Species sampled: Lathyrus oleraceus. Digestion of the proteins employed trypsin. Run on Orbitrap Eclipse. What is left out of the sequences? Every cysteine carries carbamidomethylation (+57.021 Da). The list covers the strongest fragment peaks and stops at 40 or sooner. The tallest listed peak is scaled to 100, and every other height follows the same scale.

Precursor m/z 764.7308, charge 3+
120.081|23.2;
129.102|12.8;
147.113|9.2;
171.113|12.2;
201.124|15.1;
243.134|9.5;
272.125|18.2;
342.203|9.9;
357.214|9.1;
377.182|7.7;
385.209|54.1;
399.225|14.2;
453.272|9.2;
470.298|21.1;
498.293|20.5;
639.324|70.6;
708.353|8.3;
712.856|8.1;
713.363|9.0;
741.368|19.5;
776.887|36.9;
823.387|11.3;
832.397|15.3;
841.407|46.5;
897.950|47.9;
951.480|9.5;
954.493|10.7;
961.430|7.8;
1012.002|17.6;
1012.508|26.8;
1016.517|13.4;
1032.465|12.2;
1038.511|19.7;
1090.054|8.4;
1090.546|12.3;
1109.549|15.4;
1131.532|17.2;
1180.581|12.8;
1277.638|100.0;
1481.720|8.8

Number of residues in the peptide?
Number of residues: 22.

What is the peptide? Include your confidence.
LGVDIIEAGFPAASKDDFEAVK - 0.99

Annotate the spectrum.
120.081 F immonium | 129.102 y1-H2O | 147.113 y1 | 171.113 b2 | 243.134 int. IE | 272.125 int. GVD | 342.203 int. DII | 357.214 a4 | 385.209 b4 | 470.298 a5 | 498.293 b5 | 639.324 y12++ | 708.353 y6 | 712.856 y13++ | 713.363 y13++ iso1 | 741.368 y14++ | 776.887 y15++ | 823.387 y7 | 832.397 y16-H2O++ | 841.407 y16++ | 897.950 y17++ | 951.480 y8 | 954.493 y18++ | 1012.002 y19++ | 1012.508 y19++ iso1 | 1038.511 y9 | 1090.054 y21++ | 1090.546 y21++ iso1 | 1109.549 y10 | 1180.581 y11 | 1277.638 y12 | 1481.720 y14

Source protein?
2-isopropylmalate synthase (KIW84_066511, A0A9D5ABN5, Pisum sativum), residues 112 to 133.

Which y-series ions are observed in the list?
y1, y6, y7, y8, y9, y10, y11, y12, y13, y14, y15, y16, y17, y18, y19 and y21.